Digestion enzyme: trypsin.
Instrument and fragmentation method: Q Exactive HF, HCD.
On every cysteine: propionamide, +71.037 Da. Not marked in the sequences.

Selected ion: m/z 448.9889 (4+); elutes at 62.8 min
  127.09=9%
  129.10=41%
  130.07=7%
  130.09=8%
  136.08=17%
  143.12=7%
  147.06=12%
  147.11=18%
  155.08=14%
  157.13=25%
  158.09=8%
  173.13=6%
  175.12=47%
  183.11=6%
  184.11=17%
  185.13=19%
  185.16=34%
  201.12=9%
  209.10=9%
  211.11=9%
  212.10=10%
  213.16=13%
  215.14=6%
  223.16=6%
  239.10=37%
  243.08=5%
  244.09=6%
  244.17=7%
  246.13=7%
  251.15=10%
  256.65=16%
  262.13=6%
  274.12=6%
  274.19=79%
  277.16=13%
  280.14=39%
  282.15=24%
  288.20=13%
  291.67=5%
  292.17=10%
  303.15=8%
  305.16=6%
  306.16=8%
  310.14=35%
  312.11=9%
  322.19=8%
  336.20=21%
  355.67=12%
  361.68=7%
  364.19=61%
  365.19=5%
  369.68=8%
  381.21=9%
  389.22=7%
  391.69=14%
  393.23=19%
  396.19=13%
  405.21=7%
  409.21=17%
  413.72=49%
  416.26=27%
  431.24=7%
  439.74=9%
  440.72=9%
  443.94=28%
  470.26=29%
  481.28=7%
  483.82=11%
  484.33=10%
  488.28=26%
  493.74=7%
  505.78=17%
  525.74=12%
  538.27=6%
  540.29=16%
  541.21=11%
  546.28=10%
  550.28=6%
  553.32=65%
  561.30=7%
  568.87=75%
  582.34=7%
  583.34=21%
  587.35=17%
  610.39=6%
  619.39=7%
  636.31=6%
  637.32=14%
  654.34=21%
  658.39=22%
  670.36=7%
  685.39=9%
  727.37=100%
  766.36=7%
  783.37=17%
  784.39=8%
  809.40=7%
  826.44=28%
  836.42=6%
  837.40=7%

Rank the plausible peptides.
AAHIFNEALVCHQIR
Est. probability: 99%

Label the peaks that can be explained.
158.09 (y1-NH3); 175.12 (y1); 262.13 (b3-H2O); 277.16 (y4 2+); 280.14 (b3); 288.20 (y2); 322.19 (internal-AHI); 355.67 (y5-NH3 2+); 364.19 (y5 2+); 393.23 (b4); 405.21 (y6-NH3 2+); 413.72 (y6 2+); 416.26 (y3); 470.26 (y7 2+); 505.78 (y8 2+); 553.32 (y4); 561.30 (y9-H2O 2+); 654.34 (b6); 727.37 (y5); 766.36 (b7-NH3); 809.40 (y6-NH3); 826.44 (y6); 837.40 (b8-NH3)

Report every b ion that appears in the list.
b3, b4 and b6.

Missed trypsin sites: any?
Zero.

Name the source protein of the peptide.
Unconventional myosin-Ib (MYO1B, O43795), residues 603 to 617.